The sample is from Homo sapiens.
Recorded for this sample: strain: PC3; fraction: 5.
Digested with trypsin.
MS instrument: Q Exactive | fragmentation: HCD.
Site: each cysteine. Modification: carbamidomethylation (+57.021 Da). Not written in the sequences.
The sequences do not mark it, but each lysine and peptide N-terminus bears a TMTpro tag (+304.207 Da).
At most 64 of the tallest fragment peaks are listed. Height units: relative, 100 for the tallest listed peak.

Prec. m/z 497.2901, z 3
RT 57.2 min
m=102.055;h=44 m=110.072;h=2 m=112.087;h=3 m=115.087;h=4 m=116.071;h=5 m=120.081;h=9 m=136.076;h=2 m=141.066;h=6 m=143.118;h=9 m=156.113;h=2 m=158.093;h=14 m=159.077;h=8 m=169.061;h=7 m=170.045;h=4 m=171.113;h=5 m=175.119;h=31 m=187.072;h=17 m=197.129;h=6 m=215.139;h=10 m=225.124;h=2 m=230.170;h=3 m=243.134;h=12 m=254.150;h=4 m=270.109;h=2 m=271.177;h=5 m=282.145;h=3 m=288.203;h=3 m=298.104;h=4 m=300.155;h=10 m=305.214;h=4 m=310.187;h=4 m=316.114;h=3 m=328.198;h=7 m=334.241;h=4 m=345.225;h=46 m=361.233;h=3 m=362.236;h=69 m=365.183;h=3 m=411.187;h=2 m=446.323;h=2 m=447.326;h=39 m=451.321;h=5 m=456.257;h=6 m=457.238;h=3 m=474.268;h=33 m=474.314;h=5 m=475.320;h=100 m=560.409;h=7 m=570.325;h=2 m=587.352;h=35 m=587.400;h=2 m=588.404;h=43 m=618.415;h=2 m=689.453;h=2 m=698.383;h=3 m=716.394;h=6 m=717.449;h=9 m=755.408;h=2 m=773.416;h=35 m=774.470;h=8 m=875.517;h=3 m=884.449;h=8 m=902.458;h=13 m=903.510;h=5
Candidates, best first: {"GILEGELEGIR": "99%"}
PTMs: only the fixed ones
Elemental formula: C59[13C]7H113N15[15N]2O21
Monoisotopic mass: 1488.8472 Da
Error: +0.8 ppm
Matched intensity: 90%
Source protein: 2-amino-3-ketobutyrate coenzyme A ligase, mitochondrial (GCAT, O75600)
Species: Homo sapiens
Stretches of unproven order: none
Peak assignments:
m=102.055;h=44[imm(E)] m=110.072;h=2[?] m=112.087;h=3[imm(R-NH3)] m=115.087;h=4[?] m=116.071;h=5[?] m=120.081;h=9[?] m=136.076;h=2[?] m=141.066;h=6[?] m=143.118;h=9[int GI-CO] m=156.113;h=2[?] m=158.093;h=14[y_1-NH3] m=159.077;h=8[int EG-CO] m=169.061;h=7[int EG-H2O] m=170.045;h=4[?] m=171.113;h=5[int GI] m=175.119;h=31[y_1] m=187.072;h=17[int EG] m=197.129;h=6[?] m=215.139;h=10[int LE-CO] m=225.124;h=2[int LE-H2O] m=230.170;h=3[?] m=243.134;h=12[int LE] m=254.150;h=4[?] m=270.109;h=2[?] m=271.177;h=5[y_2-NH3] m=282.145;h=3[int LEG-H2O] m=288.203;h=3[y_2] m=298.104;h=4[int EGE-H2O] m=300.155;h=10[int LEG] m=305.214;h=4[cleaved tag] m=310.187;h=4[?] m=316.114;h=3[int EGE] m=328.198;h=7[y_3-NH3] m=334.241;h=4[a_1] m=345.225;h=46[y_3] m=361.233;h=3[?] m=362.236;h=69[b_1] m=365.183;h=3[?] m=411.187;h=2[?] m=446.323;h=2[?] m=447.326;h=39[a_2] m=451.321;h=5[?] m=456.257;h=6[y_4-H2O] m=457.238;h=3[y_4-NH3] m=474.268;h=33[y_4] m=474.314;h=5[?] m=475.320;h=100[b_2] m=560.409;h=7[a_3] m=570.325;h=2[y_5-NH3] m=587.352;h=35[y_5] m=587.400;h=2[?] m=588.404;h=43[b_3] m=618.415;h=2[?] m=689.453;h=2[a_4] m=698.383;h=3[y_6-H2O] m=716.394;h=6[y_6] m=717.449;h=9[b_4] m=755.408;h=2[y_7-H2O] m=773.416;h=35[y_7] m=774.470;h=8[b_5] m=875.517;h=3[a_6] m=884.449;h=8[y_8-H2O] m=902.458;h=13[y_8] m=903.510;h=5[b_6]